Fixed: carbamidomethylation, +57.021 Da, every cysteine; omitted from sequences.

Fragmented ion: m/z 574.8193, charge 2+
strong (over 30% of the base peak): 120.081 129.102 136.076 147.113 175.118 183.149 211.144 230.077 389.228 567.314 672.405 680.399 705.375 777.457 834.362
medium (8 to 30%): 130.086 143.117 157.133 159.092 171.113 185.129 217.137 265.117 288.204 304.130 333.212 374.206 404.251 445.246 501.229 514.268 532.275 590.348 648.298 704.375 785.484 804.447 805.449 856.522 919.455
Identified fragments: [(136.076, "immonium Y"), (175.118, "y1"), (265.117, "a2"), (288.204, "y2"), (672.405, "y6"), (785.484, "y7"), (856.522, "y8")]
Candidate: EYAIAIAEIR [99%]
Mods: none
Elemental formula: C52H85N13O16
Calculated mass: 1147.6237 Da
Error: +0.3 ppm
Share of listed intensity explained: 17%
Cleavages seen: 5 of 9
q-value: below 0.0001
Order not shown by the fragments: E1-Y2, A5-E8
Probable co-eluting peptide: KAGEDFEGIPIYASVK, 3+, precursor 575.30. Ions: y1 147.113, y3 333.212, y4 404.251, b5 501.229, y5 567.314, b6 648.298, y6 680.399, b8 834.362

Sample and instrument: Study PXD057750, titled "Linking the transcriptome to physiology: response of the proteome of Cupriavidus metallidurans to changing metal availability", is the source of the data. Species: Cupriavidus metallidurans CH34. The sample: medium: Tris-buffered mineral salt medium with sodium gluconate. The protease used was trypsin. Fragmentation was carried out by HCD, with Orbitrap Exploris 480 as the instrument.